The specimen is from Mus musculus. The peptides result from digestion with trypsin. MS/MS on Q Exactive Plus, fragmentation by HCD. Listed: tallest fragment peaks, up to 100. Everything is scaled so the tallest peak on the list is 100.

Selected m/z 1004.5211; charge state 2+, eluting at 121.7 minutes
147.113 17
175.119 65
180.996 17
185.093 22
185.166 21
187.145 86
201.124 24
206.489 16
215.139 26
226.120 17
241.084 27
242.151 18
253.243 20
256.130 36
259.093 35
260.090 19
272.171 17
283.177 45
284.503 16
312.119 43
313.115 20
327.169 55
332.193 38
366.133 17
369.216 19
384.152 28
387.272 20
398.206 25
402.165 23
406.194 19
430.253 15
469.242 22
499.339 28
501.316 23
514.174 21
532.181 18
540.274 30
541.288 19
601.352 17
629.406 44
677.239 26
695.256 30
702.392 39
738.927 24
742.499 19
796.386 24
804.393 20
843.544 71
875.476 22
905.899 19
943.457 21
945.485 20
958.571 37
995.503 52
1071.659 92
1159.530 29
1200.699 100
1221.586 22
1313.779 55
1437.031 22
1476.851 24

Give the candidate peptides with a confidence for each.
EEASDYLELDTIKNLVR (prob. 99%)

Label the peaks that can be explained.
1200.70 y10; 1071.66 y9; 187.15 internal TI-CO; 843.54 y7; 175.12 y1; 1313.78 y11; 995.50 parent-H2O 2+; 629.41 y5; 312.12 b3-H2O; 958.57 y8; 259.09 b2; 695.26 b6; 241.08 b2-H2O; 215.14 internal TI; 677.24 b6-H2O; 738.93 y12 2+; 1476.85 y12; 501.32 y4; 875.48 y15 2+; 514.17 b5-H2O; 387.27 y3; 742.50 y6; 366.13 internal SDY

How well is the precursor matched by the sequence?
The expected m/z is 1004.5153, making the error +5.8 ppm.

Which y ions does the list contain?
y1, y3, y4, y5, y6, y7, y8, y9, y10, y11, y12 and y15.

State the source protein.
Endoplasmin (Hsp90b1, P08113), residues 253 to 269.

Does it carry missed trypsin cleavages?
Yes: after K13 (1 in all).